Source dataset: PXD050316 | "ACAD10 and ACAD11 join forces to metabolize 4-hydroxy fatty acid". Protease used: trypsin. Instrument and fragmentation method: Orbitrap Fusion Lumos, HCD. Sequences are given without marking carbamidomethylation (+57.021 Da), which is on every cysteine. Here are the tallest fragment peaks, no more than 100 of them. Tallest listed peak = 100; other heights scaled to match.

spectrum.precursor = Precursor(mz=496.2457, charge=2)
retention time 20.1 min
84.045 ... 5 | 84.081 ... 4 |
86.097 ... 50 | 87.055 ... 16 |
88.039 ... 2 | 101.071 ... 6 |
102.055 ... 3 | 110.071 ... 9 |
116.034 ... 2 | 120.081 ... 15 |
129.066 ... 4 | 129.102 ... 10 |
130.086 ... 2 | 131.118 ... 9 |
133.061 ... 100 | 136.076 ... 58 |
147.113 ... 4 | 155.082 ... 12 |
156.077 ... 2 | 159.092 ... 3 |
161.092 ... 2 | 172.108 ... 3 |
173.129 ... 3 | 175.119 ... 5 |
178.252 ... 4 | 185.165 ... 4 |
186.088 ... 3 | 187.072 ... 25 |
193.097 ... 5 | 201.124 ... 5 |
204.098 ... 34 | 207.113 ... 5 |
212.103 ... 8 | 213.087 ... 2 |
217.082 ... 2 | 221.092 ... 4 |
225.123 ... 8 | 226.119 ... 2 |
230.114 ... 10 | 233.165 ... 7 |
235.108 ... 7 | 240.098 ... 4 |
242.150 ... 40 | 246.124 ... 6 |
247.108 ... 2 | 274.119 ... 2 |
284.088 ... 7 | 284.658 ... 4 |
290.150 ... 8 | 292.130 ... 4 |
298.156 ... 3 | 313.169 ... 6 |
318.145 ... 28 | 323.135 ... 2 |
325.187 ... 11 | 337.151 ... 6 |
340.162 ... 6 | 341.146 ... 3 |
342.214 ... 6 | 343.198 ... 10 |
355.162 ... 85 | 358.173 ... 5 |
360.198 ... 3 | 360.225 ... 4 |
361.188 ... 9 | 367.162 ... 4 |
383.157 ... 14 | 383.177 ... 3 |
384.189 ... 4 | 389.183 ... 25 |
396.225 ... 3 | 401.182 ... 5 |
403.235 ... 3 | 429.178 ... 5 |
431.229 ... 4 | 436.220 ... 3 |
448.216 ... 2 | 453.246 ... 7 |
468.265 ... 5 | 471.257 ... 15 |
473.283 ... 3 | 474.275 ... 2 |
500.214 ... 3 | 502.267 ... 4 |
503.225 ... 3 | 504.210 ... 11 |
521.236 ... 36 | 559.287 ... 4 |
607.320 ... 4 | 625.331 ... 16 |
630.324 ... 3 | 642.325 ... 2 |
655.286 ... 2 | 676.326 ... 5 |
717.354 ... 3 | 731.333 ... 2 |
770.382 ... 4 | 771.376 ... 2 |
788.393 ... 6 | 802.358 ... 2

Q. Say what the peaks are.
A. y1 (133.061), y2 (204.098), y3 (367.162), y5 (521.236), b2 (242.150), b3 (343.198), b4 (471.257), b6 (625.331), b7 (788.393), y1-NH3 (116.034), y2-H2O (186.088), y2-NH3 (187.072), y5-NH3 (504.210), b2-NH3 (225.123), b3-H2O (325.187), b4-H2O (453.246), b6-H2O (607.320), b7-H2O (770.382), internal PG (155.082), internal GY-CO (193.097), internal YA-CO (207.113), internal QT-H2O (212.103), internal GY (221.092), internal QP (226.119), internal QT (230.114), internal YA (235.108), internal GYA (292.130), internal PGY (318.145), internal QTQ-H2O (340.162), internal QTQ (358.173), internal TQPG (384.189), internal PGYA (389.183), immonium Q-NH3 (84.045), immonium L/I (86.097), immonium N (87.055), immonium Q (101.071), immonium Y (136.076)

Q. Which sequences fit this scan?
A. {"IQTQPGYAN": 0.99}

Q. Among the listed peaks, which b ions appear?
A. b2, b3, b4, b6 and b7.

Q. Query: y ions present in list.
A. y1, y2, y3 and y5.